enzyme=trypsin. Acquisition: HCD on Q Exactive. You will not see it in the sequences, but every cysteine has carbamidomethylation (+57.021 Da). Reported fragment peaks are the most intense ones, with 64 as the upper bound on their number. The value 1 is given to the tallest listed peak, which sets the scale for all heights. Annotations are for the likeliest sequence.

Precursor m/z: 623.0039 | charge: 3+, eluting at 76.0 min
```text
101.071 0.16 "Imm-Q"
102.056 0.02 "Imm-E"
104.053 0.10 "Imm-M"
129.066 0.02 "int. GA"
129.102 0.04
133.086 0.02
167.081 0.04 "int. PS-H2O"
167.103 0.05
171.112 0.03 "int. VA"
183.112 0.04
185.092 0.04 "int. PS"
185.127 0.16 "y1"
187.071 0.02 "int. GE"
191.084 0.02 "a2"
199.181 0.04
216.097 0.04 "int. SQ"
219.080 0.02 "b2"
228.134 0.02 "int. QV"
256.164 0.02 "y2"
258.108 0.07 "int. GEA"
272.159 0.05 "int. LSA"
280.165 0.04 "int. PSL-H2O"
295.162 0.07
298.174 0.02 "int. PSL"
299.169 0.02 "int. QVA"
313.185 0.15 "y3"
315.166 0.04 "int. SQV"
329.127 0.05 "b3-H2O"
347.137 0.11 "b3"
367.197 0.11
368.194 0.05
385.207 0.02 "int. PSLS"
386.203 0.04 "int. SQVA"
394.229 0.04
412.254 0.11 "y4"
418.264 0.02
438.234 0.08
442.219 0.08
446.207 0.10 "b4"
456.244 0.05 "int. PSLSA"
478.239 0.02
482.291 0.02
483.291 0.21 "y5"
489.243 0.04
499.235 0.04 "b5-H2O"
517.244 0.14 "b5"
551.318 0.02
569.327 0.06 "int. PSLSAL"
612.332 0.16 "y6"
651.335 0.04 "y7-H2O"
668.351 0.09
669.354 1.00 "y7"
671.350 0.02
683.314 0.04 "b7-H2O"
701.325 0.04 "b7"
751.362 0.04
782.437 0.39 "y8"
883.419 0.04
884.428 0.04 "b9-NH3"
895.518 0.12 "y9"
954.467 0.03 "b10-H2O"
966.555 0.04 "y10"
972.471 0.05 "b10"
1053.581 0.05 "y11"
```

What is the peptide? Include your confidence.
#1 MSQVAPSLSALIGEAVGAR[Label:13C(6)15N(4)]	0.99

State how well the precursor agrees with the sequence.
Theoretical m/z 623.0042; mass error -0.5 ppm.

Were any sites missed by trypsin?
It has none.

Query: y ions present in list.
y1, y2, y3, y4, y5, y6, y7, y8, y9, y10 and y11.